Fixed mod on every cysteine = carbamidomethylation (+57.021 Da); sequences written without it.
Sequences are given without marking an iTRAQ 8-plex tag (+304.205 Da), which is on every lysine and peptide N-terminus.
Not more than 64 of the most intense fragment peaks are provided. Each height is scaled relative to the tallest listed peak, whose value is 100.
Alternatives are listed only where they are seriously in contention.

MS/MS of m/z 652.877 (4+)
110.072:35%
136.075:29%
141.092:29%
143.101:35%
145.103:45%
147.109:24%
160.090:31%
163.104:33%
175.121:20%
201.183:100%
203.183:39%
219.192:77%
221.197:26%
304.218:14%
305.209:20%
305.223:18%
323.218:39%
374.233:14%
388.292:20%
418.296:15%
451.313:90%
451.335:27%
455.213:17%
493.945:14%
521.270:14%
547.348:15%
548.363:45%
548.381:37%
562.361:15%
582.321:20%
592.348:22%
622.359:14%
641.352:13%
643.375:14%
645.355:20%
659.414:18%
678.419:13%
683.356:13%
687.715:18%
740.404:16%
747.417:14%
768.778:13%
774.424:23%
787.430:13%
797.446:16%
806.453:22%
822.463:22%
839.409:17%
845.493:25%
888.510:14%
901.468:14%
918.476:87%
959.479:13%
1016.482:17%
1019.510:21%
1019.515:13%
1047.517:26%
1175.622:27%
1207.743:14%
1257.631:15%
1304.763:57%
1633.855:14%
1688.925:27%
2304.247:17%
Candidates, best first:
1. MRNPDEKPILEEPK (65%)
2. MRNPDEKPLLEEPK (35%)
The sequence fits with Ile and with Leu.
Neutral mass: 2607.479 Da
Fragment ions for the first candidate:
- y1, 451.313
- y2, 548.363
- y4, 806.453
- b2, 592.348
- b5, 918.476
- b6, 1047.517
- b7++, 740.404
- b7+++, 493.945
- b9++, 845.493
- b12+++, 687.715
- y3-H2O, 659.414
- b5-NH3, 901.468
- a6, 1019.515
- int PDEK, 774.424
- cleaved tag, 305.209

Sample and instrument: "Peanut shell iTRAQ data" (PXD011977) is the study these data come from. Species sampled: Arachis hypogaea. Protease: trypsin. Note that the instrument was TripleTOF 5600.